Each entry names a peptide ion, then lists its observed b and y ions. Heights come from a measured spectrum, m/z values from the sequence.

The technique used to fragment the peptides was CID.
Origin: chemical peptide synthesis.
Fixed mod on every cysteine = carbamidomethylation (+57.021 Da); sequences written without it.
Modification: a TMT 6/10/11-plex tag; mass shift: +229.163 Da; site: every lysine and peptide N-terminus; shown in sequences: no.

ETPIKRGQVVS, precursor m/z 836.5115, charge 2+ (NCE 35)
359.213 9 b1
432.245 3 y4
460.260 10 b2
501.816 2 y7++
514.331 2 b5++
558.359 2 y8++
592.382 13 b6++
606.885 9 y9++
620.893 2 b7++
645.368 5 y6
657.409 49 y10++
670.397 7 b4
684.922 29 b8++
734.456 40 b9++
783.990 100 b10++
1002.626 6 y7
1027.655 3 b5
1212.763 16 y9
1313.810 11 y10

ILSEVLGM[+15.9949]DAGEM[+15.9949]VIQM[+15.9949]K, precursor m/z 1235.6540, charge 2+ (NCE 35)
651.370 2 y3
672.413 3 b4
764.454 1 y4
771.481 5 b5
884.565 7 b6
941.587 2 b7
1010.558 1 y6
1088.622 1 b8
1139.600 7 y7
1196.622 3 y8
1203.649 100 b9
1267.659 4 y9
1274.686 3 b10
1382.686 1 y10
1460.750 2 b12
1586.743 4 y12
1699.827 2 y13
1819.938 2 b15

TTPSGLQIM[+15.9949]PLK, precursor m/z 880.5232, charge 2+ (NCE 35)
331.218 12 b1
376.276 38 y1
432.266 39 b2
489.360 5 y2
586.413 100 y3
616.350 7 b4
664.894 11 y10++
673.372 11 b5
715.418 12 y11++
733.448 27 y4
786.456 29 b6
846.532 11 y5
914.514 29 b7
974.591 13 y6
1027.599 46 b8
1087.675 3 y7
1144.696 7 y8
1174.634 53 b9
1231.728 3 y9
1328.781 53 y10
1384.771 23 b11
1429.829 9 y11

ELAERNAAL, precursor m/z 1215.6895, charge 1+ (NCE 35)
359.213 5 b1
472.297 11 b2
543.334 16 b3
544.320 40 y5
672.377 24 b4
673.363 6 y6
744.400 10 y7
828.478 31 b5
857.484 100 y8
942.521 15 b6
1013.558 16 b7
1084.595 37 b8

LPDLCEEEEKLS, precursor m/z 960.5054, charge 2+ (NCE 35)
343.254 41 b1
440.307 1 b2
555.334 62 b3
576.392 16 y3
626.800 1 y8++
668.418 10 b4
683.342 1 y9++
705.434 15 y4
740.856 1 y10++
789.382 16 y11++
828.449 18 b5
834.477 18 y5
851.442 56 b10++
907.984 97 b11++
963.520 3 y6
1086.534 11 b7
1092.562 10 y7
1215.576 12 b8
1252.593 14 y8
1344.619 15 b9
1365.677 63 y9
1480.704 4 y10
1577.757 100 y11

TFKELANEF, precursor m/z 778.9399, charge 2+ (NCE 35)
331.218 4 b1
409.172 1 y3
478.286 3 b2
482.797 51 b4++
539.339 30 b5++
540.300 14 y7++
574.858 33 b6++
613.835 5 y8++
631.879 57 b7++
696.400 100 b8++
835.544 5 b3
964.587 9 b4
1077.671 8 b5
1079.593 5 y7
1148.708 8 b6
1226.662 8 y8
1262.751 2 b7